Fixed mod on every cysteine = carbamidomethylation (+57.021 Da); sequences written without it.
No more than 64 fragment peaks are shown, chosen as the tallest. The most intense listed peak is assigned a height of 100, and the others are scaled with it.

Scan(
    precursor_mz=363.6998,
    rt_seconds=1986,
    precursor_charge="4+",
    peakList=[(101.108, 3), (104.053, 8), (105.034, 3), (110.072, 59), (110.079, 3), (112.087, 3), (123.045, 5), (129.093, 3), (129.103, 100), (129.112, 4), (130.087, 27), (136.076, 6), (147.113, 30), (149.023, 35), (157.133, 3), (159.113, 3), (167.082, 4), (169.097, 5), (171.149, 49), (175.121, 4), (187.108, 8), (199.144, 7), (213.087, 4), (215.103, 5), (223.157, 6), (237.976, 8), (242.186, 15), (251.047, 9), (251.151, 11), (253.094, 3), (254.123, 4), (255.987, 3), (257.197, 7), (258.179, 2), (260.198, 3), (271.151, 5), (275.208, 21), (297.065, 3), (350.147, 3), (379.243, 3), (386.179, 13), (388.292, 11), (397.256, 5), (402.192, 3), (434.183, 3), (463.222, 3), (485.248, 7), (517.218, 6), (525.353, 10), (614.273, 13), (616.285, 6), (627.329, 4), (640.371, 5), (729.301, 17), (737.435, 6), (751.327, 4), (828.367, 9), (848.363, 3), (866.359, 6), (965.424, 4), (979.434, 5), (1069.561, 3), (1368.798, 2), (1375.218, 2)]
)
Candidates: {"VVDNRMPDHLKK": 0.99}
Chemical formula: C62H106N20O18S; Calculated mass: 1450.7715 Da; Mass error: -0.9 ppm; Share of listed intensity explained: 61%; Bonds covered: 7 of 11; Measured neutral mass: 1450.770 Da
Marked peaks: [(101.108, "immonium K"), (104.053, "immonium M"), (110.072, "immonium H"), (112.087, "immonium R-NH3"), (129.103, "y1-H2O"), (129.112, "immonium R"), (130.087, "y1-NH3"), (147.113, "y1"), (171.149, "a2"), (199.144, "b2"), (257.197, "y2-H2O"), (258.179, "y2-NH3"), (275.208, "y2"), (350.147, "internal-PDH"), (379.243, "internal-HLK"), (386.179, "internal-DNR"), (388.292, "y3"), (402.192, "internal-NRM"), (485.248, "internal-VDNR"), (517.218, "internal-DNRM"), (525.353, "y4"), (627.329, "y10^2"), (640.371, "y5"), (737.435, "y6")]

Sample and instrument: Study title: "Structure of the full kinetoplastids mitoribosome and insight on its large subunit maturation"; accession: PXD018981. The study's record names Leishmania tarentolae and Trypanosoma cruzi cruzi. Cleavage enzyme: trypsin. Acquisition: HCD on Q Exactive.